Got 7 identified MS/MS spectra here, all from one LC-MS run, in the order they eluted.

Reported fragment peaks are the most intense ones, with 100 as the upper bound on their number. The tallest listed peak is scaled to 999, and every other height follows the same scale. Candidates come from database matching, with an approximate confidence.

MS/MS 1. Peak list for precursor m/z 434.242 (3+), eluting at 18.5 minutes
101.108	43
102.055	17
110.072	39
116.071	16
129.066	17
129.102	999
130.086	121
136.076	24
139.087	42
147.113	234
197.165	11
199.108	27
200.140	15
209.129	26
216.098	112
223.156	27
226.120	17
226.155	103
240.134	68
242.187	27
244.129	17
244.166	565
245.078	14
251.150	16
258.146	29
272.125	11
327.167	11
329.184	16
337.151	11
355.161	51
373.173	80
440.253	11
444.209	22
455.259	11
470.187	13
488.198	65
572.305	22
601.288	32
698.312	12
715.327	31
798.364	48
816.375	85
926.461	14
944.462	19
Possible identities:
- IKTNIDEKDPK | fairly confident, 90%
Bonds covered: 3 of 10
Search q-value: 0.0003
Protein: BMP family ABC transporter substrate-binding protein (FUT82_12460, A0AAE6M7N3)
Protein positions: 351-361
Peak annotations: 101.108 K immonium | 102.055 E immonium | 129.102 y1-H2O+ | 130.086 y1-NH3+ | 147.113 y1+ | 226.155 y2-H2O+ | 242.187 b2+ | 244.166 y2+ | 329.184 internal TNI | 355.161 internal DEK-H2O | 373.173 internal DEK | 440.253 b4-NH3+ | 444.209 internal TNID | 488.198 internal DEKD

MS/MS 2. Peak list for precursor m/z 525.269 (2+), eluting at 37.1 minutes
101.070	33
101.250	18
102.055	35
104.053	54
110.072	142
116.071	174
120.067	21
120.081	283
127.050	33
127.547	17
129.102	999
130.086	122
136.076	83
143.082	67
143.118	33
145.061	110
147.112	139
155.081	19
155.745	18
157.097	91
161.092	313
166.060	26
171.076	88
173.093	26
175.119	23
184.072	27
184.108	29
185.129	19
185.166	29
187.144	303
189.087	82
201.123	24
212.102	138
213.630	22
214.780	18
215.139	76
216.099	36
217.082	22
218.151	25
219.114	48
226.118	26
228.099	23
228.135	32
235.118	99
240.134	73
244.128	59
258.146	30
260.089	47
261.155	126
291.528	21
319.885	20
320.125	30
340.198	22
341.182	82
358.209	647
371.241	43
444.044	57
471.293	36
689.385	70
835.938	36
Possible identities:
- TSGDFALPNK | confident, 99%
Bonds covered: 5 of 9
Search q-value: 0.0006
Peak annotations: 120.081 F immonium | 129.102 y1-H2O+ | 130.086 y1-NH3+ | 147.112 y1+ | 161.092 a2+ | 171.076 b2-H2O+ | 189.087 b2+ | 228.099 b3-H2O+ | 244.128 y2-NH3+ | 260.089 internal SGD | 261.155 y2+ | 320.125 internal GDF | 340.198 y3-H2O+ | 341.182 y3-NH3+ | 358.209 y3+ | 471.293 y4+

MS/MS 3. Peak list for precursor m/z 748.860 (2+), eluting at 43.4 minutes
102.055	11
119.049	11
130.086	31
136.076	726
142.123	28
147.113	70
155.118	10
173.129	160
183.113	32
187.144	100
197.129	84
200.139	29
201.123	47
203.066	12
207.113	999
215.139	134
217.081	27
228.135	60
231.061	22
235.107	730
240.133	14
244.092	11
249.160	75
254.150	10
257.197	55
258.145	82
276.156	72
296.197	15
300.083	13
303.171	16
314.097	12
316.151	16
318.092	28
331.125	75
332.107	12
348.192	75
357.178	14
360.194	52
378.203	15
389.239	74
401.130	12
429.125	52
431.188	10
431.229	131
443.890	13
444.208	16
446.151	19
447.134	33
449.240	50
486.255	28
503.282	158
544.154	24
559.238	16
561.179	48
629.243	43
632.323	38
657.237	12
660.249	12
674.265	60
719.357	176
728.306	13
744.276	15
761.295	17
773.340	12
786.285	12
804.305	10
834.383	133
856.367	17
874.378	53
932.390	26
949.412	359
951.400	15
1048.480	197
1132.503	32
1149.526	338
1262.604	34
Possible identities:
- AYITVDDSENLEK | confident, 99%
Bonds covered: 11 of 12
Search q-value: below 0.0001
Protein: Small ribosomal subunit protein bS21 (rpsU, A0A0B7H1J9)
Protein positions: 2-14
Peak annotations: 102.055 E immonium | 130.086 y1-NH3+ | 136.076 Y immonium | 147.113 y1+ | 173.129 internal TV-CO | 183.113 internal TV-H2O | 187.144 internal IT-CO | 197.129 internal IT-H2O | 200.139 internal NL-CO | 201.123 internal TV | 203.066 internal DS | 207.113 a2+ | 215.139 internal IT | 217.081 internal SE | 228.135 internal NL | 231.061 internal DD | 235.107 b2+ | 244.092 internal EN | 258.145 y2-H2O+ | 276.156 y2+ | 300.083 internal DDS-H2O | 314.097 internal DSE-H2O | 316.151 internal TVD | 318.092 internal DDS | 331.125 internal SEN | 332.107 internal DSE | 348.192 b3+ | 357.178 internal ENL | 360.194 internal YIT-H2O | 378.203 internal YIT | 389.239 y3+ | 431.229 b4-H2O+ | 444.208 internal SENL | 446.151 internal DSEN | 447.134 internal DDSE | 449.240 b4+ | 486.255 y4-NH3+ | 503.282 y4+ | 632.323 y5+ | 719.357 y6+ | 834.383 y7+ | 932.390 y8-NH3+ | 949.412 y8+ | 1048.480 y9+ | 1132.503 y10-NH3+ | 1149.526 y10+ | 1262.604 y11+

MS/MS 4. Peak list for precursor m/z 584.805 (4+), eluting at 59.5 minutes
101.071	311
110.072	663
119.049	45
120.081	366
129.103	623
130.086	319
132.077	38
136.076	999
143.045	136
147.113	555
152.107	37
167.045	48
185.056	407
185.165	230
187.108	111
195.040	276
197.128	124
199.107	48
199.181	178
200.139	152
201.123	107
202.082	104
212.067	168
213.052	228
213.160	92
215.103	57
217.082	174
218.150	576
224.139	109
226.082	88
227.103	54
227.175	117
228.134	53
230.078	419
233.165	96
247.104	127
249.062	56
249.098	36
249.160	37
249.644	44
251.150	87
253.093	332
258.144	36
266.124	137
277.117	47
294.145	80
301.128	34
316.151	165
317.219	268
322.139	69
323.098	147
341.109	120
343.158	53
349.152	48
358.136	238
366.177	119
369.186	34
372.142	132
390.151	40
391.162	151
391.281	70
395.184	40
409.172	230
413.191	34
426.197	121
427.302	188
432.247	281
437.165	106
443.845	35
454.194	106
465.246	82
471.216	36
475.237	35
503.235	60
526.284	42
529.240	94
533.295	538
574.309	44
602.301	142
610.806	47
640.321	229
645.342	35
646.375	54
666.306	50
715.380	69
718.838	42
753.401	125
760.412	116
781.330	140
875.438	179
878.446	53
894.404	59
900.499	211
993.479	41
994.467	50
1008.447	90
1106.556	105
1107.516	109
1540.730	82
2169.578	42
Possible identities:
- DNQLIVIHDHYLDNLTDVAK | confident, 99%
Bonds covered: 12 of 19
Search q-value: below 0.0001
Protein: glycerophosphodiester phosphodiesterase (glpQ, A0AAE6IW36)
Protein positions: 66-85
Peak annotations: 101.071 Q immonium | 110.072 H immonium | 129.103 y1-H2O+ | 130.086 y1-NH3+ | 136.076 Y immonium | 147.113 y1+ | 185.165 internal IV-CO | 187.108 internal DV-CO | 199.181 internal LI-CO | 200.139 y2-H2O+ | 201.123 y2-NH3+ | 202.082 a2+ | 212.067 b2-H2O+ | 213.052 b2-NH3+ | 213.160 internal IV | 215.103 internal DV | 217.082 internal TD | 218.150 y2+ | 227.175 internal LI | 228.134 internal NL | 230.078 b2+ | 251.150 internal IH | 253.093 internal HD | 258.144 y5-H2O++ | 301.128 internal HY | 316.151 internal TDV | 317.219 y3+ | 341.109 b3-NH3+ | 343.158 internal LDN | 358.136 b3+ | 366.177 internal IHD | 390.151 internal HDH | 432.247 y4+ | 454.194 b4-NH3+ | 465.246 internal VIHD | 471.216 b4+ | 503.235 internal IHDH | 529.240 internal DHYL | 533.295 y5+ | 646.375 y6+ | 760.412 y7+ | 875.438 y8+ | 1540.730 y13+
Likely also present: HQFINITPEVESLVK (3+, m/z 585.32): 266.124 b2+ | 413.191 b3+ | 640.321 b5+ | 753.401 b6+ | 900.499 y8+

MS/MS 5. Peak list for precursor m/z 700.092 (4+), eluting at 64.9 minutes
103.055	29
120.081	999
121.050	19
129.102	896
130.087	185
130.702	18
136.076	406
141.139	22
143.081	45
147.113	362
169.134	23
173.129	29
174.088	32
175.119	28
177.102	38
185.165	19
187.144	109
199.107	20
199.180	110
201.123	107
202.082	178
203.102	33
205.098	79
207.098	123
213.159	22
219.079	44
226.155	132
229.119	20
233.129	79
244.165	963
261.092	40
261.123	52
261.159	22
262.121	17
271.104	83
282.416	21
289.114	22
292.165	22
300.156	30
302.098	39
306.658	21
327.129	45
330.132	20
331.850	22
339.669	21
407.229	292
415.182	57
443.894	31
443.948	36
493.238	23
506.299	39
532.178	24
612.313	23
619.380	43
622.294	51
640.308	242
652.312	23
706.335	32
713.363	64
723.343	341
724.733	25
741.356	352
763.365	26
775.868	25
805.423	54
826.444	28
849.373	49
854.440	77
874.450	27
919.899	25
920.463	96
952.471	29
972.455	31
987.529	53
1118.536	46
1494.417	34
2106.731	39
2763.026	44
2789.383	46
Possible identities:
- KYGGSFTISNSMEEAFKDADIVYPK | fairly confident, 90%
Bonds covered: 11 of 24
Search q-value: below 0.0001
Protein: Knotted carbamoyltransferase YgeW (ygeW, A0A0B7GWW4)
Protein positions: 245-269
Peak annotations: 120.081 F immonium | 129.102 y1-H2O+ | 130.087 y1-NH3+ | 136.076 Y immonium | 147.113 y1+ | 173.129 internal IS-CO | 174.088 internal SN-CO | 185.165 internal IV-CO | 201.123 internal IS | 202.082 internal SN | 213.159 internal IV | 219.079 internal SM | 226.155 y2-H2O+ | 229.119 internal DI | 233.129 internal YP-CO | 244.165 y2+ | 261.092 internal ME | 261.123 internal YP | 271.104 internal SNS-H2O | 289.114 internal SNS | 292.165 b2+ | 300.156 internal ADI | 302.098 internal DAD | 330.132 internal EEA | 407.229 y3+ | 415.182 internal DADI | 493.238 b5+ | 506.299 y4+ | 612.313 a6+ | 619.380 y5+ | 622.294 b6-H2O+ | 640.308 b6+ | 713.363 a7+ | 723.343 b7-H2O+ | 741.356 b7+ | 826.444 a8+ | 854.440 b8+ | 920.463 y8+ | 972.455 y17++

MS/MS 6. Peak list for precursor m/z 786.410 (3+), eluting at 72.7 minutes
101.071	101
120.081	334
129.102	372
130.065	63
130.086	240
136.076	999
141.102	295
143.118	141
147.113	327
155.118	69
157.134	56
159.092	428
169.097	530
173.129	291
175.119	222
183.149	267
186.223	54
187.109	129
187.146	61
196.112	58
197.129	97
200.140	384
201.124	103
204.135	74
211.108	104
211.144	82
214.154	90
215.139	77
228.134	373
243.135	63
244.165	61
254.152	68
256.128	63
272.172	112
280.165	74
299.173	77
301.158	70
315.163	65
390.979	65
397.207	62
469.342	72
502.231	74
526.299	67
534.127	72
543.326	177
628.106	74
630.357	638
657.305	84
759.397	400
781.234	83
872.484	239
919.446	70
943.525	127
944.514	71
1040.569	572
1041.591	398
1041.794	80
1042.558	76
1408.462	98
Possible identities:
- SIDWGLNAPISYPAIESPASLR | fairly confident, 90%
Bonds covered: 9 of 21
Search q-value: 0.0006
Peak annotations: 136.076 Y immonium | 141.102 internal AP-CO | 159.092 W immonium | 169.097 internal AP | 173.129 a2+ | 175.119 y1+ | 183.149 internal PI-CO | 200.140 internal LN-CO | 201.124 b2+ | 211.144 internal PI | 215.139 internal IE-CO | 228.134 internal LN | 243.135 internal IE | 256.128 internal SPA | 299.173 internal LNA | 502.231 b4+ | 526.299 y5-NH3+ | 543.326 y5+ | 630.357 y6+ | 759.397 y7+ | 872.484 y8+ | 943.525 y9+ | 1040.569 y10+

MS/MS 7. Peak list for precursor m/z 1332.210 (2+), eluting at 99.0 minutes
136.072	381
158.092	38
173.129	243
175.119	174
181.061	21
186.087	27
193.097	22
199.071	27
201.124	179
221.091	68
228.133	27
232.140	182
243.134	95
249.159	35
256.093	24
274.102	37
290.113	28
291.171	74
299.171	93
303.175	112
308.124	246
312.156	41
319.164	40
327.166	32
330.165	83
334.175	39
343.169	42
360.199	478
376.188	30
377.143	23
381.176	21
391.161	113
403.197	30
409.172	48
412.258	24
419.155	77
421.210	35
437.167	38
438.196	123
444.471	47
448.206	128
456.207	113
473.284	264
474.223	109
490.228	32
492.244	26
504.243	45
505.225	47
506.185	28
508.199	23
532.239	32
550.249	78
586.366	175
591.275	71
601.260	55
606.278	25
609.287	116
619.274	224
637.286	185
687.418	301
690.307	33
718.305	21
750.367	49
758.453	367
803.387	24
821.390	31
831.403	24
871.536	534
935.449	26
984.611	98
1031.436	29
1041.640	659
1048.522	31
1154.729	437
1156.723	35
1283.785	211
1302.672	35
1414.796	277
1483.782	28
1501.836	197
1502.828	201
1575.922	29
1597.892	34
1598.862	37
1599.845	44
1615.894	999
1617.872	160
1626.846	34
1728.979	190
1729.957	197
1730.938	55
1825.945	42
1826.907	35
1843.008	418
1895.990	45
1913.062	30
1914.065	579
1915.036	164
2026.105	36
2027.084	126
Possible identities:
- SLESGYIANINSMELGILATLLGAGR | confident, 99%
Bonds covered: 23 of 25
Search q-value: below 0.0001
Protein: thymidine phosphorylase (FUT82_12420, A0AAE6IV10)
Protein positions: 340-365
Peak annotations: 158.092 y1-NH3+ | 173.129 a2+ | 175.119 y1+ | 186.087 internal AN | 193.097 internal GY-CO | 201.124 b2+ | 221.091 internal GY | 228.133 internal NI | 232.140 y2+ | 243.134 internal LE | 256.093 internal ESG-H2O | 274.102 internal ESG | 290.113 internal SGY-H2O | 299.171 internal IAN | 303.175 y3+ | 308.124 internal SGY | 312.156 b3-H2O+ | 330.165 b3+ | 334.175 internal GYI | 343.169 y4-NH3+ | 360.199 y4+ | 412.258 internal IANI | 421.210 internal SGYI | 437.167 internal ESGY | 456.207 b5-H2O+ | 473.284 y5+ | 474.223 b5+ | 586.366 y6+ | 609.287 a6+ | 619.274 b6-H2O+ | 637.286 b6+ | 687.418 y7+ | 750.367 b7+ | 758.453 y8+ | 803.387 b8-H2O+ | 821.390 b8+ | 871.536 y9+ | 935.449 b9+ | 984.611 y10+ | 1041.640 y11+ | 1048.522 b10+ | 1154.729 y12+ | 1283.785 y13+ | 1414.796 y14+ | 1501.836 y15+ | 1502.828 y15+ M+1 | 1597.892 y16-H2O+ | 1598.862 y16-NH3+ | 1615.894 y16+ | 1728.979 y17+ | 1843.008 y18+ | 1914.065 y19+

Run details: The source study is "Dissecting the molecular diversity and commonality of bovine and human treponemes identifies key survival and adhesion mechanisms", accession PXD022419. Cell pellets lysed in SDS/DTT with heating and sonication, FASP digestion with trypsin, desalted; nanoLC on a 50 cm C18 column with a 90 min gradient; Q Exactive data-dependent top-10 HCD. The sample: material: cell pellet. Proteolysis was carried out with trypsin. Acquisition instrument: Q Exactive.